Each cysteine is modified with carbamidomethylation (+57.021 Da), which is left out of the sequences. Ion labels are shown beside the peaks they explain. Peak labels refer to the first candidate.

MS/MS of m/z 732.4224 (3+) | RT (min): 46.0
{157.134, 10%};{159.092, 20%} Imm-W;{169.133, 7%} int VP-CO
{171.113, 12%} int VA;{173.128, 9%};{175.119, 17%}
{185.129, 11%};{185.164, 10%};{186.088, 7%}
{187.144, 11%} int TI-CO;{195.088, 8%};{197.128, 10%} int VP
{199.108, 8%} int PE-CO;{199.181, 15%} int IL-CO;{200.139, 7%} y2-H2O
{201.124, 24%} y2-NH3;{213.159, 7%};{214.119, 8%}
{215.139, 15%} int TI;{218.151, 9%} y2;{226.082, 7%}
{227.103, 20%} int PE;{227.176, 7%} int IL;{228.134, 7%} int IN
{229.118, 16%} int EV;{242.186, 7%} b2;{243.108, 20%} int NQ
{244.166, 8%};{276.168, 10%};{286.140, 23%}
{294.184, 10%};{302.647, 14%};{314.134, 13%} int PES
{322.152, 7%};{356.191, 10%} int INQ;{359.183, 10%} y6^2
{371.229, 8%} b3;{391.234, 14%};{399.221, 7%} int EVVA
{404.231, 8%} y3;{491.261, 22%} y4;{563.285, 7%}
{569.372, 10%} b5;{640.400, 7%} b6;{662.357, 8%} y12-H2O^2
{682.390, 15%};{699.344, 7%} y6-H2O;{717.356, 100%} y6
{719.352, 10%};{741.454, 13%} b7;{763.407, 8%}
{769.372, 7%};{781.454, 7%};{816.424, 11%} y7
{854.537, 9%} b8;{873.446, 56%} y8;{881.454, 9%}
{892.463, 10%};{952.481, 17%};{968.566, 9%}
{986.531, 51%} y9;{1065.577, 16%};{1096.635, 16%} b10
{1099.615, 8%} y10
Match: LKEVVATINQILGVPESWAK
Conf.: 0.99
Also possible: n/a
PTMs: none | Error: +4.2 ppm | Bond coverage: 14 of 19 | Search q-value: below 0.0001 | Measured neutral mass: 2194.245 Da | Residues the ladder does not order: L1-K2, N9-Q10, P15-E16, A19-K20

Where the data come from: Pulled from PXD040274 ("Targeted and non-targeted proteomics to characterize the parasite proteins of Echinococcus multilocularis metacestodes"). Sample source (organism): Echinococcus multilocularis. Recorded for this sample: material: metacestode vesicle tissue; method: nanoLC C18, Q Exactive, data-dependent label-free. Enzyme: trypsin. Fragmentation type: HCD.